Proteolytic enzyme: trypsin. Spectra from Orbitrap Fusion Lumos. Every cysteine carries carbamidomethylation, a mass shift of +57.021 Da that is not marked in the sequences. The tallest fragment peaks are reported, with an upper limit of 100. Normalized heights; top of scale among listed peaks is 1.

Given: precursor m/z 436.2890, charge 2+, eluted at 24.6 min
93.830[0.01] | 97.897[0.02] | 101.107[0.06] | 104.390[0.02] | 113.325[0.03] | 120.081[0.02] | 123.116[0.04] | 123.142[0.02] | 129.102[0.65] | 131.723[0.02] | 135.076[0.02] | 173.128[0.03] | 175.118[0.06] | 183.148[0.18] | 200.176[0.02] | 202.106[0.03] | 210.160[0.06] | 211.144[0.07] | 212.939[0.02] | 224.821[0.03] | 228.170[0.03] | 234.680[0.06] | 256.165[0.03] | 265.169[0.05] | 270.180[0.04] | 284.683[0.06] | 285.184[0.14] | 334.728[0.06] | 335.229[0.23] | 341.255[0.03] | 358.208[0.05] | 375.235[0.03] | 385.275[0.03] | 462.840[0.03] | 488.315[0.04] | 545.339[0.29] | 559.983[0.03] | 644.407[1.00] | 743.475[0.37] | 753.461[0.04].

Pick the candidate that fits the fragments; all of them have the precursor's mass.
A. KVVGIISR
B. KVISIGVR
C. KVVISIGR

A, i.e. KVVGIISR.

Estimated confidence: firm, 99%
What each peak is:
| m/z | ion |
|---|---|
| 644.407 | y6 |
| 743.475 | y7 |
| 545.339 | y5 |
| 211.144 | b2-NH3 |
| 210.160 | b2-H2O |
| 175.118 | y1 |
| 101.107 | a1 |
| 358.208 | y3-NH3 |
| 270.180 | VGI internal |
| 488.315 | y4 |
| 375.235 | y3 |
| 228.170 | b2 |
| 256.165 | VVG internal |
| 200.176 | a2 |